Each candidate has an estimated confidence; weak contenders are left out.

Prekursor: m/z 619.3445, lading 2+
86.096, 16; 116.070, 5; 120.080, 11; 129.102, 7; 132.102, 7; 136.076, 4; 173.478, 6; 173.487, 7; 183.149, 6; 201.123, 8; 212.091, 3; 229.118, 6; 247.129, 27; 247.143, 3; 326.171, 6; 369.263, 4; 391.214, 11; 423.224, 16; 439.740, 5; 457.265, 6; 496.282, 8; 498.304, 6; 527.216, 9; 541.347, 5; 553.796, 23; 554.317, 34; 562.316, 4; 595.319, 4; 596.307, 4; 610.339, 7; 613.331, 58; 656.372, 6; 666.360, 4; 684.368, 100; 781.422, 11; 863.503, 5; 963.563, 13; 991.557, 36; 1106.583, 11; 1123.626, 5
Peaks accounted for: 132.102 y1, 247.129 y2, 457.265 y4, 554.317 y5, 369.263 b3, 498.304 b4, 613.331 b5, 684.368 b6, 781.422 b7, 391.214 b7++, 439.740 b8++, 991.557 b9, 496.282 b9++, 1106.583 b10, 553.796 b10++, 229.118 y2-H2O, 595.319 b5-H2O, 596.307 b5-NH3, 666.360 b6-H2O, 656.372 a6, 963.563 a9, 610.339 parent-H2O++, 326.171 int(PID), 423.224 int(PPID), 86.096 imm L/I
Proposed peptide: RIVEDAPPIDL (99%)
Elemental formula: C55H92N14O18
Theoretical neutral mass: 1236.6714 Da
Precursor mass error: +2.5 ppm
Bond coverage: 8 of 10
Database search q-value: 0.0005
Protein: DNA-directed RNA polymerase II subunit RPB2 (POLR2B, P30876)
Residues: 57-67
Protein's organism: Homo sapiens
Precursor neutral mass: 1236.674 Da
Stretches of unproven order: R1-V3

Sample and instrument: Sample species: Homo sapiens. Sample conditions: run type: fraction series; strain: SK-N-MC expressing HLA-A*02:01; material: cells; health: Ewing sarcoma; treatment: interferon gamma; dose: 100 IU/mL; time: 24 h; extract: HLA class I peptides (bb7.2 immunoprecipitation); fraction: 2. No protease digestion was performed before the peptides were measured. Note that the data were acquired on Orbitrap Fusion with HCD fragmentation.